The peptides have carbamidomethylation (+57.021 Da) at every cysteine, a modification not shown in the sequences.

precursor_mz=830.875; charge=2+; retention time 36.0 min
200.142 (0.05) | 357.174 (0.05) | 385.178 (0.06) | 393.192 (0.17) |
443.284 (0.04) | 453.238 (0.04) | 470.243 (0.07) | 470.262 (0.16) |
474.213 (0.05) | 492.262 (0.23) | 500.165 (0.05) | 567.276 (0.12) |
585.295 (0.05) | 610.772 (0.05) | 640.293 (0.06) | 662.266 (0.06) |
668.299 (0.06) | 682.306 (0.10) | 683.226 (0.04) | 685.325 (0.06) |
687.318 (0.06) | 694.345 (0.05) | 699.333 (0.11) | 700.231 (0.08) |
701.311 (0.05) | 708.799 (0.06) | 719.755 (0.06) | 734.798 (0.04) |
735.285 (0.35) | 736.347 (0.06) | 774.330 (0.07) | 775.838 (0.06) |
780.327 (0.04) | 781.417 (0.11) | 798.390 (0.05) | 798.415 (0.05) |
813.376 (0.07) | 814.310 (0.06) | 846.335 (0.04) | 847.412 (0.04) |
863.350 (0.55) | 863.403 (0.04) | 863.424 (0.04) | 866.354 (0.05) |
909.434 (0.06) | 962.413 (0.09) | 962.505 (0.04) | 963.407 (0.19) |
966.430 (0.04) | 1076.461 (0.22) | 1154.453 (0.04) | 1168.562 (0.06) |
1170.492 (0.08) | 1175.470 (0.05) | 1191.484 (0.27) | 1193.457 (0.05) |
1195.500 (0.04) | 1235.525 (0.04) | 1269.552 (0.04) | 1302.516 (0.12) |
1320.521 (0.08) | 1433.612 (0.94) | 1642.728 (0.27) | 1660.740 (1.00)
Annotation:
  393.19 y3 +SMR
  492.26 y4 +V
  735.29 y5 +Y(ph)
  863.35 y6 +Q
  962.41 y7 +V
  1076.46 y8 +N
  1191.48 y9 +D
  1320.52 y10 +E
  1433.61 y11 +L
  774.33 y12++ +N
  470.26 b4
  585.30 b5 +D
  699.33 b6 +N
  798.39 b7 +V
  846.34 y6-NH3
  1302.52 y10-H2O
  708.80 y11-NH3++
  453.24 b4-NH3
  567.28 b5-H2O
  682.31 b6-NH3
  909.43 b8-NH3
  200.14 a2
  1660.74 p
Best hit: INLEDNVQY(ph)VSMR 99%
Formula: C67H110N19O26PS
Bonds covered: 10 of 12
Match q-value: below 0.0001
Source protein: Transcription factor E2F6 (E2F6, O75461)
Protein's organism: Homo sapiens
Order not fixed by the main ion series: S11-R13

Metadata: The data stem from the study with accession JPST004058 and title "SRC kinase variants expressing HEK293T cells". Sample: Homo sapiens. Lysate digested with EasyPep Mini kit; phosphopeptides enriched with High-Select TiO2 kit; LC-MS/MS. Recorded for this sample: strain: HEK293T; material: cell lysate; extract: TiO2 phosphopeptide enrichment. Enzyme: trypsin.